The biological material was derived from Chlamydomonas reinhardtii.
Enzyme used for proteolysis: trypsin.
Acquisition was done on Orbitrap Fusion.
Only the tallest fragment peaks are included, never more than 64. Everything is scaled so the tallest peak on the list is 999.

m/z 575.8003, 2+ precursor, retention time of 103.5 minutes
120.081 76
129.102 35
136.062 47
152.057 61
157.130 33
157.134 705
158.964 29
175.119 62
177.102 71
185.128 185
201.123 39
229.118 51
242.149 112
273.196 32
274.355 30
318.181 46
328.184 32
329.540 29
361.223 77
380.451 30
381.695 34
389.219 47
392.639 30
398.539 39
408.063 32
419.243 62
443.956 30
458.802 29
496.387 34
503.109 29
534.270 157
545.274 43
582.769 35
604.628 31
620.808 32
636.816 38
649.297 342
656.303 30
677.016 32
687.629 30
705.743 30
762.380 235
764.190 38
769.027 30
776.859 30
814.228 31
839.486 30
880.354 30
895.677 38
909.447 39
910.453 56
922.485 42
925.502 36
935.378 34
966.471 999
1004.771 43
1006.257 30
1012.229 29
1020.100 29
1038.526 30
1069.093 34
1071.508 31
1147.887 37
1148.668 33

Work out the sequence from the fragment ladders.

With m/z 575.8003 and charge 2+, the precursor has a neutral mass of 1149.586 Da.

y ions, from the C-terminus, starting at water plus a proton (19.018):
y1 175.119: +156.101 = R
y3 419.243: +244.124 = perhaps F + P, or L/I + M (order unknown)
y4 534.270: +115.027 = D
y5 649.297: +115.027 = D
y6 762.380: +113.083 = L/I
y7 909.447: +147.067 = F
y8 966.471: +57.024 = G
Whole peptide (MH+) minus the last y ion: 184.12 = perhaps A + L/I (order unknown)

b-ion ladder, read starting at the N-terminus, from a single proton (1.007):
b2 185.128: +184.121 = perhaps A + L/I (order unknown)
b3 242.149: +57.021 = G
b4 389.219: +147.070 = F

These steps get as far as <gap 184.121>GFLDD<gap 244.124>R, leaving the gaps open. L is written for L/I.

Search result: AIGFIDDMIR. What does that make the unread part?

The gap of 184.121 is AI, calculated 184.121.
The gap of 244.124 is MI, calculated 244.125.
Its calculated mass is 1149.585 Da, and the precursor gives 1149.586.

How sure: near certain
Peak labels: 175.119: y1 +R; 419.243: y3 +MI; 534.270: y4 +D; 649.297: y5 +D; 762.380: y6 +I; 381.695: y6²⁺; 909.447: y7 +F; 966.471: y8 +G; 185.128: b2 +AI; 242.149: b3 +G; 389.219: b4 +F; 157.134: a2; 361.223: a4; 201.123: internal ID-CO; 229.118: internal ID; 318.181: internal IGF; 120.081: immonium F